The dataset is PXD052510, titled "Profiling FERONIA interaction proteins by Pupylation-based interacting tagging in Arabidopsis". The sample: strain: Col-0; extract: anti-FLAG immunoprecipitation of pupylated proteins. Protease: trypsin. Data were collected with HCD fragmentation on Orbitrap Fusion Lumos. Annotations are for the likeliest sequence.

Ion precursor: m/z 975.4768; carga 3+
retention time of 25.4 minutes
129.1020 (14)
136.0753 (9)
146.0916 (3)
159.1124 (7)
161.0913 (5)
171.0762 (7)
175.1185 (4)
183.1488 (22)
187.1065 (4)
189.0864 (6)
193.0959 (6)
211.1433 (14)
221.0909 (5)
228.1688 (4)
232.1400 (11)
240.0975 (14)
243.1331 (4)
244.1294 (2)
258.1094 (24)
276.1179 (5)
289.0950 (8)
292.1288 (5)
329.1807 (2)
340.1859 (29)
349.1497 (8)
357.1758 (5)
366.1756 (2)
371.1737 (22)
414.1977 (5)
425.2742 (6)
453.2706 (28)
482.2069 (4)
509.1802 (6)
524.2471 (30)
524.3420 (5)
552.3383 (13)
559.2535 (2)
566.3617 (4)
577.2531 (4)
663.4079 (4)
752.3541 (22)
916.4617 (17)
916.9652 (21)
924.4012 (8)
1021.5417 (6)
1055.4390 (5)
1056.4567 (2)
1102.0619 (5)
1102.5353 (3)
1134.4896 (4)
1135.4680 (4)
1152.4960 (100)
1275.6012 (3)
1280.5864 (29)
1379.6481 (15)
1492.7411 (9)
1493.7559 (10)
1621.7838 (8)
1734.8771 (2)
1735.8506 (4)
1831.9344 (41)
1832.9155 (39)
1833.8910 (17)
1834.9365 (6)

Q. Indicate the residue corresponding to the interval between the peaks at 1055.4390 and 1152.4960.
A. The residue mass of proline (P) is 97.0528, which matches the gap of 97.0570.

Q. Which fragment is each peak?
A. 175.1185 = y1, 232.1400 = y2, 524.2471 = y4, 752.3541 = y6, 924.4012 = y8, 1055.4390 = y9, 1152.4960 = y10, 1280.5864 = y11, 1379.6481 = y12, 1492.7411 = y13, 1621.7838 = y14, 1734.8771 = y15, 1831.9344 = y16, 916.4617 = y16++, 1021.5417 = y18++, 189.0864 = b2, 276.1179 = b3, 1134.4896 = y10-H2O, 1135.4680 = y10-NH3, 171.0762 = b2-H2O, 258.1094 = b3-H2O, 357.1758 = b4-H2O, 414.1977 = b5-H2O, 577.2531 = b6-H2O, 161.0913 = a2, 159.1124 = int(SV-CO), 183.1488 = int(PI-CO), 187.1065 = int(SV), 193.0959 = int(GY-CO), 211.1433 = int(PI), 221.0909 = int(GY), 228.1688 = int(VK), 243.1331 = int(IE), 244.1294 = int(SVG), 289.0950 = int(QC(cam)), 292.1288 = int(YQ), 340.1859 = int(PIE), 349.1497 = int(GYQ), 371.1737 = int(C(cam)PI), 453.2706 = int(IPIE), 509.1802 = int(GYQC(cam)), 552.3383 = int(PIELV), 663.4079 = int(PIPIEL), 136.0753 = imm(Y), 916.9652 = y16++ 13C, 1493.7559 = y13 13C

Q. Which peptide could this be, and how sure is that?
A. TSSVGYQC(cam)PIPIELVKPMGDIDYEGR
Confidence: secure, 99%
Close rivals: nothing close

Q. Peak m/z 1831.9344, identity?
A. m/z 1831.9344 corresponds to y16, i.e. the last 16 residues (PIELVKPMGDIDYEGR), charge 1+.

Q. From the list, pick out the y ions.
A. y1, y2, y4, y6, y8, y9, y10, y11, y12, y13, y14, y15, y16 and y18.

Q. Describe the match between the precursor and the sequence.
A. The expected m/z is 975.4771, making the error -0.3 ppm.

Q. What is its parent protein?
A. DNA/RNA-binding protein Alba-like domain-containing protein (AN1_LOCUS6637, A0A654EPD5), residues 119 to 144 (not unique: other genes encoding it, 2).